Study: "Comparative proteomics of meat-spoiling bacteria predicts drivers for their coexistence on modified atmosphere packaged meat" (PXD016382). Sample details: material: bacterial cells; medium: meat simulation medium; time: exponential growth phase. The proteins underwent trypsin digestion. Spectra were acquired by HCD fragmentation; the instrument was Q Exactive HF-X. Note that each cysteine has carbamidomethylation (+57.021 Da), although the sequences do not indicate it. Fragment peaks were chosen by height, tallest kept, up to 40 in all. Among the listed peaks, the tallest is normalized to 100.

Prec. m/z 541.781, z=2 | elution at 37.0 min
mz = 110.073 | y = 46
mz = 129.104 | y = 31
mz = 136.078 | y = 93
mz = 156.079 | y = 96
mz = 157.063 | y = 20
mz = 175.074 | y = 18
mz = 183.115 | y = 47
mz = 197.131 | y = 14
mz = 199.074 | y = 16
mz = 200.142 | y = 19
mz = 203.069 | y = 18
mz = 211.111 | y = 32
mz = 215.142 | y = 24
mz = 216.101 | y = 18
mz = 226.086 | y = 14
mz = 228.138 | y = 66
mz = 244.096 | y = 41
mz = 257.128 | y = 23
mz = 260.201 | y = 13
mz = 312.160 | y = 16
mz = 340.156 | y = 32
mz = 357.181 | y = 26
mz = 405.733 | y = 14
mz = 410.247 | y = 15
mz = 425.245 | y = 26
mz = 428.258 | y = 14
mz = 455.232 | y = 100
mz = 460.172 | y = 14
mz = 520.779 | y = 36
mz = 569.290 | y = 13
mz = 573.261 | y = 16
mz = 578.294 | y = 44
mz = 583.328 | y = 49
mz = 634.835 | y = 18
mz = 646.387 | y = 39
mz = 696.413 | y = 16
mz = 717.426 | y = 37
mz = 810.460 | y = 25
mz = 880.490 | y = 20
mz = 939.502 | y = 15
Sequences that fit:
* SDYATEGVLK	probable, 90%
Modifications: none; Explained intensity: 22%; Measured neutral mass: 1081.547 Da; Order not fixed by the main ion series: S1-D2, T5-V8, L9-K10
Ions assigned: 260.20 is y2; 646.39 is y6; 717.43 is y7; 880.49 is y8; 203.07 is b2; 129.10 is y1-H2O; 175.07 is a2; 136.08 is immonium Y